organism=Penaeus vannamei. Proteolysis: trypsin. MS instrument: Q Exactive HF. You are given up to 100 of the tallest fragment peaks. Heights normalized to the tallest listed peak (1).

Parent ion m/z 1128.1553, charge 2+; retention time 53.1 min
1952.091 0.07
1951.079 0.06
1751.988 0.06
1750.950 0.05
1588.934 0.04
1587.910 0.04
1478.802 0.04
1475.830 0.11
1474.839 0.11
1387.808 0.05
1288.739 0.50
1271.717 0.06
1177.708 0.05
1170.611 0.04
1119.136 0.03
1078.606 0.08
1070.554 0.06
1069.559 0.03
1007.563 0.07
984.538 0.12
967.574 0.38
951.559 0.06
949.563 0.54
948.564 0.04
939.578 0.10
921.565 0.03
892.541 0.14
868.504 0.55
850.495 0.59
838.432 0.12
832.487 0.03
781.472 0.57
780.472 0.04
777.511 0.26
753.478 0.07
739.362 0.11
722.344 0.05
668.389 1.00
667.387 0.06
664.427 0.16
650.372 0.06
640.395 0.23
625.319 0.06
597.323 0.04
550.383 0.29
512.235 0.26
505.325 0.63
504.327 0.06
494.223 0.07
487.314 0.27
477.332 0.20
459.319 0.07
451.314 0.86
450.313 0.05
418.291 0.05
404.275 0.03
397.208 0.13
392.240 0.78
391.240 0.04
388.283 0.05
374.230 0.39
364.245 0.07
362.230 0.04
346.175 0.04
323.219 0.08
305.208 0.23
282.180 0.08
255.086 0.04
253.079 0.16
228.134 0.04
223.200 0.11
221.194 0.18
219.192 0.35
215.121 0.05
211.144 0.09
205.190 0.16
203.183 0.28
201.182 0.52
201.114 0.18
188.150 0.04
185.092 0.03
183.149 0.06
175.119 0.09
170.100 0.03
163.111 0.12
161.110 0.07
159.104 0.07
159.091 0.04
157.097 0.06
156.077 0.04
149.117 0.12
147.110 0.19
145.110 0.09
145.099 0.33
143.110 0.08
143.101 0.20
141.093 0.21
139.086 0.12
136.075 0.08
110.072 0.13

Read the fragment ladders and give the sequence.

Precursor m/z 1128.1553 at 2+ works out to 2254.296 Da neutral mass.

y ladder, starting at 19.018 for water plus a proton, read from the C-terminus:
y1 451.314: +432.296 = K(+304.21)
y2 550.383: +99.069 = V
y3 664.427: +114.044 = N
y4 777.511: +113.084 = L/I
y5 892.541: +115.030 = D
y6 1007.563: +115.022 = D
y7 1078.606: +71.043 = A
y9 1288.739: +210.133 = maybe L/I + P; order not shown
y10 1387.808: +99.069 = V
y11 1474.839: +87.031 = S
y12 1587.910: +113.071 = L/I
Mass difference, last y ion to MH+: 667.39 = an open gap

Series: b; read from: N-terminus; start: a proton (1.007):
b1 392.240: +391.233 = S with the terminal +304.21
b2 505.325: +113.085 = L/I
b3 668.389: +163.064 = Y
b4 781.472: +113.083 = L/I
b5 868.504: +87.032 = S
b6 967.574: +99.070 = V
b8 1177.708: +210.134 = maybe L/I + P; order not shown
b 1478.802: +301.094 = maybe D + W; order not shown

What the steps support is (+304.21)-SLYLSV(210.134 Da)ADDLNVK(+304.21); they leave the rest open. Leu and Ile weigh the same, so both are written L.

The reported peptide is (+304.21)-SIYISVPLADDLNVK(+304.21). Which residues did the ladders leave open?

PL weighs 210.137, for the gap of 210.134.
Calculated mass 2254.303 Da; observed 2254.296 Da.

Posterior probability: 99%
Assignments: 451.314 y(1), 550.383 y(2), 664.427 y(3), 777.511 y(4), 892.541 y(5), 1007.563 y(6), 1078.606 y(7), 1288.739 y(9), 1387.808 y(10), 1474.839 y(11), 1587.910 y(12), 392.240 b(1), 505.325 b(2), 668.389 b(3), 781.472 b(4), 868.504 b(5), 967.574 b(6), 1177.708 b(8), 1478.802 b(11), 1271.717 y(9)-NH3, 487.314 b(2)-H2O, 650.372 b(3)-H2O, 850.495 b(5)-H2O, 949.563 b(6)-H2O, 364.245 a(1), 477.332 a(2), 640.395 a(3), 753.478 a(4), 939.578 a(6), 1119.136 precursor-H2O²⁺, 183.149 int(PL-CO), 211.144 int(PL), 228.134 int(LN), 282.180 int(PLA), 397.208 int(PLAD), 512.235 int(PLADD), 625.319 int(PLADDL), 136.075 immonium Y